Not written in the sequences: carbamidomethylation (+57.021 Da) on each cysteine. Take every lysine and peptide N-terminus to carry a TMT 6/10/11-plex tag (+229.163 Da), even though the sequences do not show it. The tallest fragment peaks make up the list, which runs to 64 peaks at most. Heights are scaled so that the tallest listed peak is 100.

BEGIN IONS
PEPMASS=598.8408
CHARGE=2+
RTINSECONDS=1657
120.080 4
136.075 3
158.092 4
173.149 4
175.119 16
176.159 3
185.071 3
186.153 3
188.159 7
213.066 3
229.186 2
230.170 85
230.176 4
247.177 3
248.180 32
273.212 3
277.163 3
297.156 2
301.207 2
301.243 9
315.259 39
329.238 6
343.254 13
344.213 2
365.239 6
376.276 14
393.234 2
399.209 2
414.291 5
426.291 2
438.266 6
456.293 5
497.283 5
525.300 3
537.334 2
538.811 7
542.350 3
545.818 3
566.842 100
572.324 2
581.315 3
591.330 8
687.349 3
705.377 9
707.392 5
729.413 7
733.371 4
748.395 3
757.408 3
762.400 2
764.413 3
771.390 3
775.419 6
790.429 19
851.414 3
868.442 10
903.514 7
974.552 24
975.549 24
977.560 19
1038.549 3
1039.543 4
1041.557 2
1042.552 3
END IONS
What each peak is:
  158.092 y1-17
  175.119 y1
  230.170 whole tag
  301.243 a1
  329.238 b1
  426.291 b2
  771.390 y6
  851.414 y7-17
  868.442 y7
Assignment: VPPWNAQR
ID confidence: 90%
Modifications: only the fixed ones
Chemical formula: C52[13C]4H86N15[15N]O13
Precursor mass error: +0.5 ppm
Residues whose order the peaks leave open: P3-Q7

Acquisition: The sample derives from Rattus norvegicus. Sample conditions: material: whole brain. The protease used was trypsin. The mass spectrometer used was Orbitrap Fusion, with HCD as the fragmentation method.